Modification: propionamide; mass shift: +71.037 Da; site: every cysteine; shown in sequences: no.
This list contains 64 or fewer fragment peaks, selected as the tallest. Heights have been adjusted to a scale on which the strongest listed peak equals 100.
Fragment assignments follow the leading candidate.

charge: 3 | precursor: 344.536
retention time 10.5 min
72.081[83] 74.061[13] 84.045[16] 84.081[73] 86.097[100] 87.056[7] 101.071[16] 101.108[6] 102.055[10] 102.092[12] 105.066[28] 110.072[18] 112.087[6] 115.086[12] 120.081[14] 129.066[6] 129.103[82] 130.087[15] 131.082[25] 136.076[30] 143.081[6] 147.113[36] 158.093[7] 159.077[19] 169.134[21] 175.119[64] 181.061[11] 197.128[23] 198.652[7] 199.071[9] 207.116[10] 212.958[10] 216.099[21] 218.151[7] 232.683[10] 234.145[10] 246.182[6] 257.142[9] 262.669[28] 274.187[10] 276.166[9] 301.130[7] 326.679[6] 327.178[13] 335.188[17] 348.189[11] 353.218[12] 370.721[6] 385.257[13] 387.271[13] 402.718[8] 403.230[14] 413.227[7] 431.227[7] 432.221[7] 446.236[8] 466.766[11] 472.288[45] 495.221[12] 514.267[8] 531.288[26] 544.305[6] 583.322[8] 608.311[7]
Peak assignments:
y1 +K	147.113
y1++	74.061
y2 +S	234.145
y3 +N	348.189
y4 +M(+15.99)	495.221
y5 +L	608.311
y7++ +PV	402.718
y8++ +K	466.766
y1-H2O	129.103
y1-NH3	130.087
y4-CH4SO	431.227
y7-CH4SO++	370.721
imm(V)	72.081
imm(K-NH3)	84.081
imm(L/I)	86.097
imm(N)	87.056
imm(K)	101.108
Putative peptide: VKPVLM(+15.99)NSK [almost certain]
Molecular formula: C45H82N12O13S
Explained intensity: 41%
Bonds covered: 7 of 8
Source protein: Epidermal growth factor receptor substrate 15-like 1 (EPS15L1, A0A3Q1MMI6)
Protein positions: 232-240
Residues the ladder does not order: P3-V4

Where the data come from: The sample was prepared from Bos taurus. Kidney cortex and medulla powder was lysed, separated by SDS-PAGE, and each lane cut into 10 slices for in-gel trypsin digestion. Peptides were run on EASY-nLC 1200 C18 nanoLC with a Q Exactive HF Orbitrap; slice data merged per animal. The sample: strain: German Holstein; material: kidney cortex and medulla; medium: total mixed ration, 15% crude protein. Peptides were generated by digestion with trypsin. Measurements were performed with Q Exactive HF as the instrument.